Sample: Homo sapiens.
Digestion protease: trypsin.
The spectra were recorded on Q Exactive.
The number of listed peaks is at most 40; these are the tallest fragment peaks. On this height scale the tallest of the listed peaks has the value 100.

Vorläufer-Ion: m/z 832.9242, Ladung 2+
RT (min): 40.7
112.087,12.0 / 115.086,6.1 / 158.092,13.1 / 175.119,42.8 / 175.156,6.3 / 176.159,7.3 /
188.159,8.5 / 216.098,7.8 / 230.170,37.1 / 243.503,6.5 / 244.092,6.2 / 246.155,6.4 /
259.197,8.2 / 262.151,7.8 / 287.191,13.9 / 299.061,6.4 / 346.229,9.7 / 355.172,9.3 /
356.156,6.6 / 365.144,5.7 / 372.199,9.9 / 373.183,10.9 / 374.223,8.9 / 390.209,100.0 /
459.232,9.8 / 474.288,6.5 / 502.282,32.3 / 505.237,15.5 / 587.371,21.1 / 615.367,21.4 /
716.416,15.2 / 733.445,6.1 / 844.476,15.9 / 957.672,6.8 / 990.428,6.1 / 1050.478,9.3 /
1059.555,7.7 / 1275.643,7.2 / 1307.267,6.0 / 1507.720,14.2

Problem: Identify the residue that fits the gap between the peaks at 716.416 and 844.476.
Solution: Spacing 128.060 -> glutamine (Q), residue mass 128.059.

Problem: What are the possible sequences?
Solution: (+229.16)-GSQITQQSTN(+0.98)QSR
Confidence in the match: almost certain
Close rivals: none in contention

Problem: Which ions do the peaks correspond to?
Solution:
112.087  immonium R-NH3
158.092  y1-NH3
175.119  y1
216.098  int(SQ)
230.170  whole tag
244.092  int(N(+0.98)Q)
259.197  a1
262.151  y2
287.191  b1
346.229  a2
372.199  y3-H2O
373.183  y3-NH3
374.223  b2
390.209  y3
474.288  a3
502.282  b3
505.237  y4
587.371  a4
615.367  b4
716.416  b5
844.476  b6
1050.478  y9
1059.555  b8
1275.643  b10

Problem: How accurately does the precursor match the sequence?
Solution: +0.6 ppm, based on a calculated m/z of 832.9237.